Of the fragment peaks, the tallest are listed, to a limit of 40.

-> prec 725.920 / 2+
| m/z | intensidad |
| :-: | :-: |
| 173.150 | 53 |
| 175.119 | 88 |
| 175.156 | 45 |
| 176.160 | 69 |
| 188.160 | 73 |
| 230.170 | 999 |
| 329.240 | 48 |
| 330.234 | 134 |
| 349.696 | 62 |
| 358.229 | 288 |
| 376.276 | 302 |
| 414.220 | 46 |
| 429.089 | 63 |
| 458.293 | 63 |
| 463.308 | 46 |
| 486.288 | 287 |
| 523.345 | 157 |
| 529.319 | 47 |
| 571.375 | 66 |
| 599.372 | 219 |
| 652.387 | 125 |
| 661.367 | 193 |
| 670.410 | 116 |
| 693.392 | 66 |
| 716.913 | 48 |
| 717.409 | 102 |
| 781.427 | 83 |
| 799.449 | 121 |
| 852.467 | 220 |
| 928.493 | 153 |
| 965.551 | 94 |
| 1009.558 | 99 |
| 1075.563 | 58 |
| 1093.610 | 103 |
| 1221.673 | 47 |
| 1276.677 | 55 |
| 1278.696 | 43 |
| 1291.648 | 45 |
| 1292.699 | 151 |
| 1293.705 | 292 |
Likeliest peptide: [TMT6plex]-QQIAEEFK[TMT6plex]
Posterior probability: 0.99
PTMs: a TMT 6/10/11-plex tag on the N-terminus and a TMT 6/10/11-plex tag on K8; Chemical formula: C60[13C]8H109N13[15N]2O19; Backbone bonds with an ion: 7 of 7; Protein's organism: Rattus norvegicus; Neutral mass: 1449.825 Da; Order not fixed by the main ion series: none
Marked peaks: 230.170 = intact tag | 330.234 = a1 | 358.229 = b1 | 376.276 = y1 | 458.293 = a2 | 486.288 = b2 | 523.345 = y2 | 571.375 = a3 | 599.372 = b3 | 652.387 = y3 | 670.410 = b4 | 716.913 = parent-H2O++ | 717.409 = parent-NH3++ | 781.427 = y4 | 799.449 = b5 | 852.467 = y5 | 928.493 = b6 | 965.551 = y6 | 1075.563 = b7 | 1093.610 = y7

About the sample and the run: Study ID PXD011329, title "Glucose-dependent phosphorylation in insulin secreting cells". The analysed material came from Rattus norvegicus. The sample: strain: INS-1E; material: cell lysate; medium: Krebs-Ringer bicarbonate HEPES buffer; multiplexed conditions: high glucose 16.7 mM and low glucose 2.5 mM at 5, 30 and 60 min. Proteins were cut into peptides with trypsin. Instrument: LTQ Orbitrap Elite.